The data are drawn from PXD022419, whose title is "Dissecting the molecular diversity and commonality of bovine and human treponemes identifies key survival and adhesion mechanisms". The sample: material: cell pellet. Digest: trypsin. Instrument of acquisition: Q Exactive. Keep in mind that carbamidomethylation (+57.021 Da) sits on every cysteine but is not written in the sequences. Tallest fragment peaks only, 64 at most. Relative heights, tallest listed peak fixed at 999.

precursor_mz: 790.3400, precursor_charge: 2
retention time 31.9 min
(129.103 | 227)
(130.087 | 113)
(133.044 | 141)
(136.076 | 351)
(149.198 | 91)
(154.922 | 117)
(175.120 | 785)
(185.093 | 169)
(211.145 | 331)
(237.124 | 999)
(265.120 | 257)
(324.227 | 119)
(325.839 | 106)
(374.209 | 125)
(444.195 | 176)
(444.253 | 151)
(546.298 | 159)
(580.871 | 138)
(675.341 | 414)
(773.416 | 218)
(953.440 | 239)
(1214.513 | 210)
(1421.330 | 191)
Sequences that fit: {"TYTTCYDESANVR": "firm, 99%"}
Chemical formula: C65H98N18O26S; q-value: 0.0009; Protein match: ABC transporter ATP-binding protein (HMPREF9195_01832, A0AA87TFY2); Residues the ladder does not order: T1-Y2, T4-C5, Y6-D7, S9-V12
Fragment assignments:
y1: 175.120
y5: 546.298
y6: 675.341
y8: 953.440
y10: 1214.513
b2: 265.120
a2: 237.124
imm(C(cam)): 133.044
imm(Y): 136.076